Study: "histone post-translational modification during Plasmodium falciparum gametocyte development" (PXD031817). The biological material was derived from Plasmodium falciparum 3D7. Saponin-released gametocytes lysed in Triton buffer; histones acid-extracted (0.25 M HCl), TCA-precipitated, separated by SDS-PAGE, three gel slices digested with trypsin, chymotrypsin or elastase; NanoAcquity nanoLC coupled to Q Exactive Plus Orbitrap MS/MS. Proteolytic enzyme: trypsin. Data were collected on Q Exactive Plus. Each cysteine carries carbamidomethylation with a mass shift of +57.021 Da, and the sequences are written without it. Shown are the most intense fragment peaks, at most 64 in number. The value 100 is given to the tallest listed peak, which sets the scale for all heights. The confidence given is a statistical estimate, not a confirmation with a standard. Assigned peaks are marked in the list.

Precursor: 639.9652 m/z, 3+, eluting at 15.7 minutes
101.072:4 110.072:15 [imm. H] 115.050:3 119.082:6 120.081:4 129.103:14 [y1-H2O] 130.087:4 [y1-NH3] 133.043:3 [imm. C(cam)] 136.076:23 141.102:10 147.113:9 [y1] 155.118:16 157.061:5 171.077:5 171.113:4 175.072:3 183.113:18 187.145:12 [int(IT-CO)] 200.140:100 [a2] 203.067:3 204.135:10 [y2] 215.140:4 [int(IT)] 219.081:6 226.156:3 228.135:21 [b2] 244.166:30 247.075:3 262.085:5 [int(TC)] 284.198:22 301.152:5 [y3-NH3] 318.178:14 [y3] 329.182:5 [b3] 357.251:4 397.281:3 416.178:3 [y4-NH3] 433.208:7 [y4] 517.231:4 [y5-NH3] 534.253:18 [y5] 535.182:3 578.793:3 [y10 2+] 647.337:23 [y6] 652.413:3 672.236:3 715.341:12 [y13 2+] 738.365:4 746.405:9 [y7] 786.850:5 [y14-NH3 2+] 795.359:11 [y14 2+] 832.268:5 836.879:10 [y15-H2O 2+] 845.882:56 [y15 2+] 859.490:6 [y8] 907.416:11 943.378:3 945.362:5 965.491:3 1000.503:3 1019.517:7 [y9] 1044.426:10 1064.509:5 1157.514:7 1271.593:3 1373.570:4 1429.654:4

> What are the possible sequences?
NITCGTDHCLVLTDNGK, probability 99%